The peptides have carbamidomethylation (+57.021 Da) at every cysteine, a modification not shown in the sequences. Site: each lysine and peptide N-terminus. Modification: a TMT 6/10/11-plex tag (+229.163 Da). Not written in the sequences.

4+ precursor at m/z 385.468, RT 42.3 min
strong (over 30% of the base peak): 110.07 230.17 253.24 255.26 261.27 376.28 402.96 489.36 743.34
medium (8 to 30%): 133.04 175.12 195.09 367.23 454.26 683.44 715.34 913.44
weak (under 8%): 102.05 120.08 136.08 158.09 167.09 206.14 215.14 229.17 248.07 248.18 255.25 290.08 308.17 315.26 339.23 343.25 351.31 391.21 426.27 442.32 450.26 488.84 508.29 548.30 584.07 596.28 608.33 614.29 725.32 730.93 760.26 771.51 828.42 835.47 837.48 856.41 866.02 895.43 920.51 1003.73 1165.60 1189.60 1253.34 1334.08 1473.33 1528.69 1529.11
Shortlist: {"HSCEIGHIK": "99%"}
Elemental formula: C61[13C]8H113N17[15N]2O18S; Calculated mass: 1537.8441 Da; Bond coverage: 8 of 8; Order not shown by the fragments: none
Annotation: 110.07 = imm. H, 376.28 = y1, 230.17 = tag ion, 489.36 = y2, 743.34 = b4, 367.23 = b1, 913.44 = b6, 683.44 = y4, 454.26 = b2, 195.09 = int(GH), 133.04 = imm. C(cam), 715.34 = a4, 167.09 = int(GH-28), 339.23 = a1, 102.05 = imm. E, 895.43 = b6-18, 828.42 = a5, 614.29 = b3, 725.32 = b4-18, 856.41 = b5, 308.17 = int(IGH), 290.08 = int(CE), 248.07 = int(SC), 596.28 = b3-18, 426.27 = a2

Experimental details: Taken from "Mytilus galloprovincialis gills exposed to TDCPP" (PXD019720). Material from Mytilus galloprovincialis was analysed. Mediterranean mussels were exposed for 7 and 28 days to seawater (control), an acetone solvent control, or 10 µg/L of the flame retardant TDCPP, and their gill proteomes were compared. Gill protein pools from the six treatments were labelled with TMT 6-plex, with one pool per treatment in each of three multiplexed experiments. Each experiment was split into eight high-pH reversed-phase fractions. Recorded for this sample: run type: fraction series; material: gills; mixed conditions: control, solvent control (acetone) and TDCPP 10 µg/L at 7 and 28 days; extract: high pH reversed-phase peptide fraction; fraction: fraction 7. The proteins were cleaved with trypsin. Spectra from LTQ Orbitrap Elite.